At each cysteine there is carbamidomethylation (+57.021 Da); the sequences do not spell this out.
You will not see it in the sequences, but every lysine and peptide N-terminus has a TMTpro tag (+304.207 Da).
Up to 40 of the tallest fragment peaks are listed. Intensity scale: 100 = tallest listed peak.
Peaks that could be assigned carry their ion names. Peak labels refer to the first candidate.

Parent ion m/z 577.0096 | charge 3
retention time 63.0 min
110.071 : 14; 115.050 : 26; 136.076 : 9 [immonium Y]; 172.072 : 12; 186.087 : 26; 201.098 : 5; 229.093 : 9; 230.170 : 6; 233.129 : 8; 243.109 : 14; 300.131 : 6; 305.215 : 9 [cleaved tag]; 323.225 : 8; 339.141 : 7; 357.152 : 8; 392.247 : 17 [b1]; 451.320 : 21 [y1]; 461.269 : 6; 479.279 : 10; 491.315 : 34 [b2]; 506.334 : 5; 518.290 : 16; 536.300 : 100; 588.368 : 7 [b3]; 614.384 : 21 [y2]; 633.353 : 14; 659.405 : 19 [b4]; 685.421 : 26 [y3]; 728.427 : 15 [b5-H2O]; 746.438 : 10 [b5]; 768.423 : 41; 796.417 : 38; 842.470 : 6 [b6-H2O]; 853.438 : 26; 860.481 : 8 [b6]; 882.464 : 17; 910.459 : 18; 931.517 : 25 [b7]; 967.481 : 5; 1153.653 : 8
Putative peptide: SVPASNAIAYK
Posterior probability: 99%
Modified residues: only the fixed ones
Chemical formula: C66[13C]14H131N15[15N]4O22
Calculated mass: 1728.0067 Da
Precursor error: +0.1 ppm
Intensity explained: 33%
Bonds covered: 10 of 10
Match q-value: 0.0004
Protein: DENN domain containing 4C (Dennd4c, A0ABK0L1E9)
Protein positions: 199-209
Residues whose order the peaks leave open: none

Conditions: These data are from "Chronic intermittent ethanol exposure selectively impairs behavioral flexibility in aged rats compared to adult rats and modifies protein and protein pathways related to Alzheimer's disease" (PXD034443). The biological material was derived from Rattus norvegicus. Enzyme used for proteolysis: trypsin. Instrument for these spectra: Q Exactive HF.